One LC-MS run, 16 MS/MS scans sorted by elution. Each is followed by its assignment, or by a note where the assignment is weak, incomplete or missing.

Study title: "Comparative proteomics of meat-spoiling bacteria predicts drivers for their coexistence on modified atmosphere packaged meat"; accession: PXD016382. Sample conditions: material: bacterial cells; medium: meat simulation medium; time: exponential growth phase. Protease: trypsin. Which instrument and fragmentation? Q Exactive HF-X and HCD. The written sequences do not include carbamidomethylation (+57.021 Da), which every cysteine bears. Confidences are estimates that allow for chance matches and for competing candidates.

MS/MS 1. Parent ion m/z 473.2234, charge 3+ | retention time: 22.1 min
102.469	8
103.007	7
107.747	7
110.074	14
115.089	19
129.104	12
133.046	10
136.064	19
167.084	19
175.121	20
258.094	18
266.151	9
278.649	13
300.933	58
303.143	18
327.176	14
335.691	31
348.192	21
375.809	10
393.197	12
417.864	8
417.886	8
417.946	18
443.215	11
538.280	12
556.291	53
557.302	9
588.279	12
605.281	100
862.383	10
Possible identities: {"IGRNDPCPCGSGK": "fairly confident, 90%"}
Formula: C55H92N20O20S2; Theoretical neutral mass: 1416.6238 Da; Mass error: +17.3 ppm; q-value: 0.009
Fragment assignments: 605.281 is y6, 556.291 is b5, 348.192 is y4, 303.143 is y6++, 327.176 is b6++, 278.649 is b5++, 129.104 is y1-H2O, 538.280 is b5-H2O, 133.046 is C(cam) immonium

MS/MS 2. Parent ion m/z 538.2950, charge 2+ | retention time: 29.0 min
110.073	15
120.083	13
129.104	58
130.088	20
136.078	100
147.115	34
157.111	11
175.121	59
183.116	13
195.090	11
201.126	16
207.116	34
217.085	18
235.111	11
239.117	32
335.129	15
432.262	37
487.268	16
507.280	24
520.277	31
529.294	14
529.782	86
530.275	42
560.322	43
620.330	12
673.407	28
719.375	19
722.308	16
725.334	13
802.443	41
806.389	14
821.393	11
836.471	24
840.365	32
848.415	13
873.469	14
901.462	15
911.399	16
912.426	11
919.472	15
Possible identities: {"RIGEGASMVR": "fairly confident, 90%"}
Formula: C43H78N16O14S; Theoretical neutral mass: 1074.5604 Da; Mass error: +14.0 ppm; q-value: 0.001; Protein: Pyridoxal 5'-phosphate synthase subunit PdxS (pdxS, A0AAW9K287); Position in protein: 140-149
Fragment assignments: 529.782 is precursor-NH3++, 175.121 is y1, 919.472 is y9, 901.462 is b9, 806.389 is y8, 873.469 is a9, 620.330 is y6, 157.111 is y1-H2O

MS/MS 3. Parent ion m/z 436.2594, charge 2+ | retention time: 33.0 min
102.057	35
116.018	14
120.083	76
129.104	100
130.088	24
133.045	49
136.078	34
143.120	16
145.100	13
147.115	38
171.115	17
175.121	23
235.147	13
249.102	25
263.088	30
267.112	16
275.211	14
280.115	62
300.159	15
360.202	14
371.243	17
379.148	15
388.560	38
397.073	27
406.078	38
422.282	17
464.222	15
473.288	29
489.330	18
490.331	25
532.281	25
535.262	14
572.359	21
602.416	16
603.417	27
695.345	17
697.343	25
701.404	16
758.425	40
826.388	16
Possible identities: {"LGEVIQGR": "confident, 99%"}
Formula: C37H66N12O12; Theoretical neutral mass: 870.4923 Da; Mass error: +13.7 ppm; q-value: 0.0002; Protein: S1-like domain-containing RNA-binding protein (RAK27_17415, A0AAW9K9F3); Position in protein: 192-199
Fragment assignments: 758.425 is y7, 102.057 is E immonium, 473.288 is y4, 175.121 is y1, 572.359 is y5, 171.115 is b2, 701.404 is y6, 143.120 is a2, 300.159 is b3, 360.202 is y3

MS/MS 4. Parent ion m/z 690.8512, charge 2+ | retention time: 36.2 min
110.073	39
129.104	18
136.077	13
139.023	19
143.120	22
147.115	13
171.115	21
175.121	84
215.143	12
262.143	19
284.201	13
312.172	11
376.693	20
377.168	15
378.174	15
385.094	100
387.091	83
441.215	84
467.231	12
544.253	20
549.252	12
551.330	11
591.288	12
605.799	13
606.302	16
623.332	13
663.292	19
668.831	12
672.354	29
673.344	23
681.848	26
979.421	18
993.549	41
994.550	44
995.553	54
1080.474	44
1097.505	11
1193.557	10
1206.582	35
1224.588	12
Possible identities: {"GLITDEERYER": "confident, 99%"}
Formula: C58H93N17O22; Theoretical neutral mass: 1379.6681 Da; Mass error: +14.3 ppm; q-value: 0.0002
Fragment assignments: 175.121 is y1, 441.215 is y6++, 1080.474 is y8-NH3, 1206.582 is b10, 681.848 is precursor-H2O++, 143.120 is a2, 171.115 is b2, 376.693 is y5++, 979.421 is y7-NH3, 606.302 is y4-NH3, 136.077 is Y immonium, 605.799 is y9++, 623.332 is y4, 284.201 is b3, 215.143 is int(IT), 549.252 is y8++, 467.231 is y3, 1097.505 is y8, 1193.557 is y9-NH3

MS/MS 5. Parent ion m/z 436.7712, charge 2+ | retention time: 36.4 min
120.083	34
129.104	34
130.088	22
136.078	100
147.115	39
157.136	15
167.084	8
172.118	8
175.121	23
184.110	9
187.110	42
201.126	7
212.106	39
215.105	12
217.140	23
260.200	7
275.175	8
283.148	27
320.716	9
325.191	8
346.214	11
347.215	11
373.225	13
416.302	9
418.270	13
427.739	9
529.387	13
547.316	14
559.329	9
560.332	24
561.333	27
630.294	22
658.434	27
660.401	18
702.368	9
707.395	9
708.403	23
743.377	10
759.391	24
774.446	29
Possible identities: {"DVELLKR": "fairly confident, 95%"}
Formula: C38H69N11O12; Theoretical neutral mass: 871.5127 Da; Mass error: +17.3 ppm; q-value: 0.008; Protein: Small ribosomal subunit protein bS18 (rpsR, A0AAW9K6A3); Position in protein: 29-35
Fragment assignments: 187.110 is a2, 658.434 is y5, 175.121 is y1, 529.387 is y4, 215.105 is b2, 320.716 is y5-H2O++, 416.302 is y3

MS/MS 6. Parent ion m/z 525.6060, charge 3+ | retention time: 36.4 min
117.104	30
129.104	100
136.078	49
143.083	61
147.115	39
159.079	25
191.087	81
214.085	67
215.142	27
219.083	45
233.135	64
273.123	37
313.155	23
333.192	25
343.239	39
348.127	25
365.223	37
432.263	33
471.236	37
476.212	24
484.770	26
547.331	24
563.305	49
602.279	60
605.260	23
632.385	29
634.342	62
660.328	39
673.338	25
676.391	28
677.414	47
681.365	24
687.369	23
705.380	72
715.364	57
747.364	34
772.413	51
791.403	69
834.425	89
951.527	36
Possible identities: {"RGQEMIISPTADEK": "fairly confident, 90%"}
Formula: C65H111N19O24S; Theoretical neutral mass: 1573.7770 Da; Mass error: +12.2 ppm; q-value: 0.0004; Protein: TrkA family potassium uptake protein (RAK27_16575, A0AAW9K6M1); Position in protein: 182-195
Fragment assignments: 129.104 is y1-H2O, 602.279 is b5, 715.364 is b6, 660.328 is y6, 147.115 is y1, 471.236 is b4, 747.364 is y7, 687.369 is a6

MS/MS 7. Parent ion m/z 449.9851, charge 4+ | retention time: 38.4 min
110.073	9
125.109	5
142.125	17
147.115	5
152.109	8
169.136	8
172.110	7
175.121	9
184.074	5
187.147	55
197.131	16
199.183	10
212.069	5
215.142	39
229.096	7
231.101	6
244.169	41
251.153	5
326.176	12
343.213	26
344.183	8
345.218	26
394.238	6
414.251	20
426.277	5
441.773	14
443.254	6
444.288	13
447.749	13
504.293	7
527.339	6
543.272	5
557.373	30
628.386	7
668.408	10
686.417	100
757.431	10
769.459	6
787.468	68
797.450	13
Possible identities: {"LLAGYGHPEM(+15.99)GHMLVR": "doubtful, 35%", "LLAGYGHPEMGHM(+15.99)LVR": "doubtful, 25%"}
Too few site-determining ions to place the modification firmly.
Fragment assignments (first sequence): 199.183 is a2, 110.073 is H immonium, 175.121 is y1, 543.272 is y9++

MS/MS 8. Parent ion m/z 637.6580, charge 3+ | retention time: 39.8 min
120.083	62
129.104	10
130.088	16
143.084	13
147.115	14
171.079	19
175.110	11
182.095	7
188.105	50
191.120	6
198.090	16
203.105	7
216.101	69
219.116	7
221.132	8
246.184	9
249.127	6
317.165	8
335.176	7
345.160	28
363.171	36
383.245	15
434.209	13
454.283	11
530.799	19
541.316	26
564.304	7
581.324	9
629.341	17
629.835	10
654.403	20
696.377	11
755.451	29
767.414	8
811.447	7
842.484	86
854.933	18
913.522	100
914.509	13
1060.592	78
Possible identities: {"TTGMEHDLSKGPYYAIK": "fairly confident, 90%"}
Formula: C85H131N21O27S; Theoretical neutral mass: 1909.9244 Da; Mass error: +14.5 ppm; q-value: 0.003; Protein: Flavocytochrome c (RAK27_07835, A0AAW9K2B2); Position in protein: 420-436
Fragment assignments: 854.933 is y15++, 130.088 is y1-NH3, 147.115 is y1, 696.377 is y12++, 175.110 is a2, 129.104 is y1-H2O, 811.447 is y7, 203.105 is b2

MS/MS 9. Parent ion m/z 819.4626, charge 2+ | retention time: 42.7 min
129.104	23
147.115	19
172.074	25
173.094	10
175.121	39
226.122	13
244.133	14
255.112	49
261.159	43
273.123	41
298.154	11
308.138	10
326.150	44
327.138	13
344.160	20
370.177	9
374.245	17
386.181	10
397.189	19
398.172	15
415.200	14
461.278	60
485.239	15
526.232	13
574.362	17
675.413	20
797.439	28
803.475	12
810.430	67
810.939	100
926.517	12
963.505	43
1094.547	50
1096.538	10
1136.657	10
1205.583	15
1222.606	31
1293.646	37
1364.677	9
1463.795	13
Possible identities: {"RTGASVSGPIPLPTER": "tentative, 60%"}
Fragment assignments: 810.939 is precursor-NH3++, 175.121 is y1, 485.239 is y4-NH3, 1463.795 is b15, 926.517 is b10, 298.154 is b3-NH3, 1136.657 is b12

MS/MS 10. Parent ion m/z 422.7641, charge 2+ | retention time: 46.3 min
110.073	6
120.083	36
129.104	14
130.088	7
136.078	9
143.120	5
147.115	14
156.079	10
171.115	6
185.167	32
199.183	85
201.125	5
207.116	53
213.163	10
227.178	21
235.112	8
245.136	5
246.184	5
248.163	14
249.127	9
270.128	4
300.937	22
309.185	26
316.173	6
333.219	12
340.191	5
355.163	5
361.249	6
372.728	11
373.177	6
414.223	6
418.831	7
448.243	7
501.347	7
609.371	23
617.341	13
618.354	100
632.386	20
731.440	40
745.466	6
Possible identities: {"ILGLDSVK": "fairly confident, 90%"}
Formula: C38H69N9O12; Theoretical neutral mass: 843.5066 Da; Mass error: +8.4 ppm; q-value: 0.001; Protein: ABC transporter ATP-binding protein (RAK27_05950, A0AAW9JSC8); Position in protein: 62-69
Fragment assignments: 618.354 is y6, 199.183 is a2, 731.440 is y7, 227.178 is b2, 147.115 is y1, 129.104 is y1-H2O, 333.219 is y3, 130.088 is y1-NH3, 448.243 is y4, 373.177 is int(GLDS), 171.115 is int(LG), 246.184 is y2, 143.120 is int(LG-CO)

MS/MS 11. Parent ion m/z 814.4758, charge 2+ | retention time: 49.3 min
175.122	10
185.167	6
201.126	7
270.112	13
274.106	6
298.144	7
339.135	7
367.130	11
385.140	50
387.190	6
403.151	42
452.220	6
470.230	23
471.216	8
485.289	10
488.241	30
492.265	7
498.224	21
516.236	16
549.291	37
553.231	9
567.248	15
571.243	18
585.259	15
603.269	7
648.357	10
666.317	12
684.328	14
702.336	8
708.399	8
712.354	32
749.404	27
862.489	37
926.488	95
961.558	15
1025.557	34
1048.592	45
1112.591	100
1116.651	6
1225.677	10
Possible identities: {"VLGEITEEKLEIVR": "doubtful, 30%", "VLGELTEEKLEIVR": "doubtful, 30%"}
Mass alone cannot separate the I and L versions.
Fragment assignments (first sequence): 175.122 is y1, 708.399 is y12++, 185.167 is a2

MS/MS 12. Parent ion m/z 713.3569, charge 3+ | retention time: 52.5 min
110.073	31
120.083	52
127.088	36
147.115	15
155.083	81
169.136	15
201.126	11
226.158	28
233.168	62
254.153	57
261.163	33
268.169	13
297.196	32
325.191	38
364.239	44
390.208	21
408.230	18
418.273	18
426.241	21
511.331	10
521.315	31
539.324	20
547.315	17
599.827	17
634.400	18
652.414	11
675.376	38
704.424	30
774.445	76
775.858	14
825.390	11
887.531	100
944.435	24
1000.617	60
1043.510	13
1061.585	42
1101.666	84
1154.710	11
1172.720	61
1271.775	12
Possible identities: {"FLEVVSYQEVSNMAHEGAK": "fairly confident, 90%"}
Formula: C94H144N24O31S; Theoretical neutral mass: 2137.0150 Da; Mass error: +15.8 ppm; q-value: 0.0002; Protein: Aspartokinase (dapG, A0AAW9K5G3); Position in protein: 196-214
Fragment assignments: 233.168 is a2, 120.083 is F immonium, 675.376 is b6, 261.163 is b2, 110.073 is H immonium, 944.435 is y9, 390.208 is b3, 147.115 is y1, 775.858 is y14++, 1043.510 is y10, 201.126 is y2-NH3, 825.390 is y15++

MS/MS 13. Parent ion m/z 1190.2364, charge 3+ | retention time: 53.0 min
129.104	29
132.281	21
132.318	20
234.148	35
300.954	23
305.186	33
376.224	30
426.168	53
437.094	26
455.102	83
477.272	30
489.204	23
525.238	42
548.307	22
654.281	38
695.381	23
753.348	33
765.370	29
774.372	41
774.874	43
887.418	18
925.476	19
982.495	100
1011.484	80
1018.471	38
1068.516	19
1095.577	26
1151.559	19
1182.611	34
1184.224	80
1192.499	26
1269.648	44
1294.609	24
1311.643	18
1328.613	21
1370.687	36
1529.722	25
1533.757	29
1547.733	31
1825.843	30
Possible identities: {"ENSTDTATKEDGGKLPEFDYTSSLGTEFATAASK": "fairly confident, 90%"}
Formula: C152H234N38O61; Theoretical neutral mass: 3567.6377 Da; Mass error: +13.9 ppm; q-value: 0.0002; Protein: Foldase protein PrsA (prsA, A0AAW9K2S6); Position in protein: 172-205
Fragment assignments: 982.495 is y10, 1011.484 is y19++, 1184.224 is precursor-H2O+++, 426.168 is int(FDY), 1269.648 is y13, 774.874 is b15++ iso1, 774.372 is b15++, 1018.471 is b19++, 1370.687 is y14, 234.148 is y2, 1182.611 is y12, 305.186 is y3, 1547.733 is b15, 376.224 is y4, 477.272 is y5, 129.104 is y1-H2O, 765.370 is b15-H2O++, 1533.757 is y15, 1192.499 is b11, 1095.577 is y11, 1529.722 is b15-H2O, 489.204 is int(PEFD), 695.381 is y7, 548.307 is y6, 925.476 is y9, 887.418 is b17++

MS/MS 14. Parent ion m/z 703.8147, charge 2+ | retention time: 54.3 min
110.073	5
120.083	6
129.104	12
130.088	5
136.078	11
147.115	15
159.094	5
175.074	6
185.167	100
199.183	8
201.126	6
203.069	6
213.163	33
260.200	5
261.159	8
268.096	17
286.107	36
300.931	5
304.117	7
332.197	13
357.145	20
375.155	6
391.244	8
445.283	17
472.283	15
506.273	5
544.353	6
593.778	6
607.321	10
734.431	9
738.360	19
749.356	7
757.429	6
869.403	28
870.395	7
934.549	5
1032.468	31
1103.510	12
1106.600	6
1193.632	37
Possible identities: {"DSTAYMMTDMLK": "confident, 99%"}
Formula: C58H95N13O21S3; Theoretical neutral mass: 1405.5928 Da; Mass error: +15.7 ppm; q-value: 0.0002
Fragment assignments: 286.107 is b3-H2O, 1032.468 is y8, 869.403 is y7, 357.145 is b4-H2O, 738.360 is y6, 147.115 is y1, 1103.510 is y9, 129.104 is y1-H2O, 136.078 is Y immonium, 607.321 is y5, 391.244 is y3, 304.117 is b3, 375.155 is b4, 175.074 is a2, 203.069 is b2, 593.778 is y10-H2O++, 506.273 is y4, 130.088 is y1-NH3, 260.200 is y2

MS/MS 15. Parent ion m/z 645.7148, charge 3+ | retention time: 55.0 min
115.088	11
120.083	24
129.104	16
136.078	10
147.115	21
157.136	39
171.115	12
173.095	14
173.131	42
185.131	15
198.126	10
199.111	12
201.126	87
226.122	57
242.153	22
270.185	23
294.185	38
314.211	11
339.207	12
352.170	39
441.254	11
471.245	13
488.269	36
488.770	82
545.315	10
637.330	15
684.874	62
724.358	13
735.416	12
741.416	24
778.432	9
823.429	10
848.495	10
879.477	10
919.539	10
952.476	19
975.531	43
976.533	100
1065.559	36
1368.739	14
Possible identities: {"AIGLVIPELNGKLDGAAQR": "tentative, 60%"}
Fragment assignments: 684.874 is y13++, 157.136 is a2, 741.416 is y14++, 242.153 is b3, 185.131 is b2, 1368.739 is y13

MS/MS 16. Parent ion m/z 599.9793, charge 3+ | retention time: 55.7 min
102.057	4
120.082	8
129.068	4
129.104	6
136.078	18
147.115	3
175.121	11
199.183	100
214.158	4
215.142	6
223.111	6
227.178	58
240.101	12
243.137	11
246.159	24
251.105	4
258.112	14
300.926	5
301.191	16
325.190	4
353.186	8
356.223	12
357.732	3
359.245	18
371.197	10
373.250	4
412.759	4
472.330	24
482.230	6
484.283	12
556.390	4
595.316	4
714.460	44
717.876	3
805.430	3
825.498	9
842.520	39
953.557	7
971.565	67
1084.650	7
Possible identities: {"YSISELKDFEVWPGK": "fairly confident, 90%"}
Formula: C85H124N18O25; Theoretical neutral mass: 1796.8985 Da; Mass error: +9.8 ppm; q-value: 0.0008; Protein: Two-component system activity regulator YycH (yycH, A0AAW9K5I2); Position in protein: 285-299
Fragment assignments: 136.078 is Y immonium, 301.191 is y3, 120.082 is F immonium, 129.104 is y1-H2O, 223.111 is a2, 251.105 is b2, 102.057 is E immonium, 717.876 is y12++, 147.115 is y1